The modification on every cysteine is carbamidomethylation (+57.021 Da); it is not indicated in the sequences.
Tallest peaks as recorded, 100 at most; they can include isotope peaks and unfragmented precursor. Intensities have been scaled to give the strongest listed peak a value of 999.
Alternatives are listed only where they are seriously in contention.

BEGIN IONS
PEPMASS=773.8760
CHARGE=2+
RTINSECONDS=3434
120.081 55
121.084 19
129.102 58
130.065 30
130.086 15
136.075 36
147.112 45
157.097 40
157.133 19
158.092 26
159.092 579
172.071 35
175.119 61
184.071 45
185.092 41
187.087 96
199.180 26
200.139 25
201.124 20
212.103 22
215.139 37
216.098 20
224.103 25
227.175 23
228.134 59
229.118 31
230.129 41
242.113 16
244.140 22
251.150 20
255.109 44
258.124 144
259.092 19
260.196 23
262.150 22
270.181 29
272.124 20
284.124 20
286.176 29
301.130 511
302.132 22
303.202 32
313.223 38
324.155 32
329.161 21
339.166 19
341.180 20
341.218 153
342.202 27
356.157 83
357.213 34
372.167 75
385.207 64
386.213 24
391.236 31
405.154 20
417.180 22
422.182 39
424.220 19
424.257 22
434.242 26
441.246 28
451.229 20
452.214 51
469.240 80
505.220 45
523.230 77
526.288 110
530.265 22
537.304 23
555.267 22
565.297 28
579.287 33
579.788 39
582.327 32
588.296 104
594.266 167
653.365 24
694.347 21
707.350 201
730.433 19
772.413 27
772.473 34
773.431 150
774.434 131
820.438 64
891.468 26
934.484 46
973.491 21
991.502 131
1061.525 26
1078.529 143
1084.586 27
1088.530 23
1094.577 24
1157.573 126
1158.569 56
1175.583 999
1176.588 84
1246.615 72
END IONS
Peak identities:
y1: 175.12
y2: 262.15
y3: 422.18
y4: 523.23
y5: 594.27
y6: 707.35
y7: 820.44
y8: 934.48
y9: 991.50
y10: 1078.53
y11: 1175.58
y11 2+: 588.30
y12: 1246.62
b2: 301.13
b3: 372.17
y1-NH3: 158.09
y2-H2O: 244.14
y3-NH3: 405.15
y4-H2O: 505.22
y9-H2O: 973.49
y11-H2O: 1157.57
y11-H2O 2+: 579.29
y11-NH3 2+: 579.79
internal-PS-CO: 157.10
internal-GN: 172.07
internal-PS: 185.09
internal-LL-CO: 199.18
internal-NL-CO: 200.14
internal-PSG-H2O: 224.10
internal-LL: 227.18
internal-NL: 228.13
internal-WA-CO: 230.13
internal-PSG: 242.11
internal-WA: 258.12
internal-LAT: 286.18
internal-NLL: 341.22
internal-PSGN: 356.16
internal-PSGNL: 469.24
internal-PSGNLL: 582.33
immonium W: 159.09
b2 iso1: 302.13
y11-H2O iso1: 1158.57
y11 iso1: 1176.59
Candidate: (+43.01)-AWAPSGNLLATCSR
Estimated probability: 0.99
Chemical formula: C65H103N21O21S; Theoretical neutral mass: 1545.7358 Da; Mass error: +1.1 ppm; Observed mass: 1545.737 Da; Residues whose order the peaks leave open: A1-W2

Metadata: Biological source: Homo sapiens. Recorded for this sample: clinical group: histologically normal; time: adult; material: monocytes; extract: basic reversed-phase peptide fractionation; method: basic reversed-phase fractionation, LTQ Orbitrap Elite; fraction: 21. MS2 fragmentation method: HCD.